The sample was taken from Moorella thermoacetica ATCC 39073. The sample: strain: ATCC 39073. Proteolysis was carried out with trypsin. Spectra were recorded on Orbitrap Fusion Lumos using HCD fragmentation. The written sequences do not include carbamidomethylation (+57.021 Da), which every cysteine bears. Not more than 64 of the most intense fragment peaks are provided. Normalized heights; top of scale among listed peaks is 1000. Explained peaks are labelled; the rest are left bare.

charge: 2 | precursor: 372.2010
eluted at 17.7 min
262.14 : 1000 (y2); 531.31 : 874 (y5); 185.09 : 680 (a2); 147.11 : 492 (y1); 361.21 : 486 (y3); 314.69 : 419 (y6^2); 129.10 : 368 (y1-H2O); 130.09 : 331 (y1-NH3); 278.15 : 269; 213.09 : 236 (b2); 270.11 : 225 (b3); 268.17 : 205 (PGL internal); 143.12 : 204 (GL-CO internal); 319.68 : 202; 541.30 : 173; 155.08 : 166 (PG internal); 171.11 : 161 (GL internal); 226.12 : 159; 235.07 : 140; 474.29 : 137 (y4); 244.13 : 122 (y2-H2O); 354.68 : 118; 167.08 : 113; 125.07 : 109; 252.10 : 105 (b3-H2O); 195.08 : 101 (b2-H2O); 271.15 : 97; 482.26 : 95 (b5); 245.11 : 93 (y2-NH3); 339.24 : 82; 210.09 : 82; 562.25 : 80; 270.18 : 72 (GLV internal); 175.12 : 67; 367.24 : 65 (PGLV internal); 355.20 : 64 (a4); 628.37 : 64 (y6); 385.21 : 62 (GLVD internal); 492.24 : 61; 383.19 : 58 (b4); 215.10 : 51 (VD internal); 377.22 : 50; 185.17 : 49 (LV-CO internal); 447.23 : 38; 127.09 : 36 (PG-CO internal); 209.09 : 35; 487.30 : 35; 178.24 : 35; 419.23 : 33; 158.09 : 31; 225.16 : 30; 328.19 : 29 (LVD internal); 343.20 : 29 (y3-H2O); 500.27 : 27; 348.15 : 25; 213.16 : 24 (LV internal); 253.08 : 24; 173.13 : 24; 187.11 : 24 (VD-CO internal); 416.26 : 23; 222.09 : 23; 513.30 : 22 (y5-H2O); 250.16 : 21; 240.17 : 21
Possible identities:
- DPGLVDK, probability 0.99
Chemical formula: C32H54N8O12
Explained intensity: 76%
Bond coverage: 6 of 6